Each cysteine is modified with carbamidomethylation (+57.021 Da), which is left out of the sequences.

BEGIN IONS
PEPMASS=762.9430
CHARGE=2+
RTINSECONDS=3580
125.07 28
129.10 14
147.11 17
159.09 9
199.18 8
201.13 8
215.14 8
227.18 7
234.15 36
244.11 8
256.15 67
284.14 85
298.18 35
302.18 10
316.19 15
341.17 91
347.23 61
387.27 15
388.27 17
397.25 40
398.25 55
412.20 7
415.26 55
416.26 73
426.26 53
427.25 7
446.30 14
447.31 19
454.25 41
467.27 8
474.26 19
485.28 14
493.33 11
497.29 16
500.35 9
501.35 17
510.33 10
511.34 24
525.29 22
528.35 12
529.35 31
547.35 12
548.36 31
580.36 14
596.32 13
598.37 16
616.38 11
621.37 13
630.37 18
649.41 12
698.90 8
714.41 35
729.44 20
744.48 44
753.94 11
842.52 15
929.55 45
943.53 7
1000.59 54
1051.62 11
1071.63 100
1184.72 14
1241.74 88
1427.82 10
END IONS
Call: PWGIAASLVRPTEK (0.99)
Calculated mass: 1523.8460 Da; Precursor mass error: +16.7 ppm; Intensity explained: 53%; Bonds covered: 11 of 13; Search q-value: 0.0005; Precursor neutral mass: 1523.871 Da; Peptide ends: one end was not made by the enzyme; Stretches of unproven order: P11-E13
Identified fragments:
- 129.10: y1-H2O
- 147.11: y1
- 159.09: immonium W
- 201.13: int. SL
- 244.11: int. WG
- 256.15: a2
- 284.14: b2
- 341.17: b3
- 426.26: a4
- 454.25: b4
- 474.26: y4
- 497.29: a5
- 525.29: b5
- 596.32: b6
- 621.37: y12++
- 630.37: y5
- 714.41: y13++
- 729.44: y6
- 753.94: precursor-H2O++
- 842.52: y7
- 929.55: y8
- 1000.59: y9
- 1051.62: b10
- 1071.63: y10
- 1184.72: y11
- 1241.74: y12
- 1427.82: y13

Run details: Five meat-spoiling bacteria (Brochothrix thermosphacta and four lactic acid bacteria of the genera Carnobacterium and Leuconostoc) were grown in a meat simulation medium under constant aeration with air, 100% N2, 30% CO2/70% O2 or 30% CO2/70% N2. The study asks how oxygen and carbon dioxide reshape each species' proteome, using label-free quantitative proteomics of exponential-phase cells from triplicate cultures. The sample: material: bacterial cells; medium: meat simulation medium; time: exponential growth phase. The peptides come from proteins digested with trypsin. Setup: Q Exactive HF-X, HCD.